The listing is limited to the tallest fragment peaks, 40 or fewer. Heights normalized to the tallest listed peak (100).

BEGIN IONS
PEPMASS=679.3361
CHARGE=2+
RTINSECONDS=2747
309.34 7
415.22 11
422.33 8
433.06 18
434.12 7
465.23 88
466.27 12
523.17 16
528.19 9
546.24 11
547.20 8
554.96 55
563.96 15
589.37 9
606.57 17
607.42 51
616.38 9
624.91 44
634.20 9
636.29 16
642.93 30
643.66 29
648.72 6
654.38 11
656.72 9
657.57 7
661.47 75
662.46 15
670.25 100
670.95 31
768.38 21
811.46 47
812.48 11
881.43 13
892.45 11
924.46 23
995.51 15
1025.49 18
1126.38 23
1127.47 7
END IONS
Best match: AC(cam)TGSLNMTLQR(+6) (prob. 0.99)
Mods: carbamidomethylation on C2 and a heavy SILAC label on R12; Elemental formula: C47[13C]6H94N18O19S2; Mass error: -0.7 ppm; Intensity explained: 24%; Bond coverage: 7 of 11; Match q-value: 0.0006; Species: Mus musculus; Precursor neutral mass: 1356.658 Da
Marked peaks: 422.33 [y3]; 523.17 [y4]; 654.38 [y5]; 768.38 [y6]; 881.43 [y7]; 1025.49 [y9]; 563.96 [y10²⁺]; 636.29 [y5-H2O]; 670.25 [precursor-H2O²⁺]

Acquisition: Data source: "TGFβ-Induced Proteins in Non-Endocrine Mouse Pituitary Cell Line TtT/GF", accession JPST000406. Taxon: Mus musculus. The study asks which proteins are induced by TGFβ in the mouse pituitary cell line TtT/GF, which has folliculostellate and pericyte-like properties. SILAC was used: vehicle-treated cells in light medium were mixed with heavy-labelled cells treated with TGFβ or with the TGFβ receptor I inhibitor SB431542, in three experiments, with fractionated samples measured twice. Sample conditions: strain: TtT/GF; material: cultured cells; silac mix: vehicle (light) and TGFβ (heavy); fraction: fraction 24. Cleaved with trypsin. The instrument used was LTQ Orbitrap. Fragment masses are of low resolution, good to about 0.5 m/z.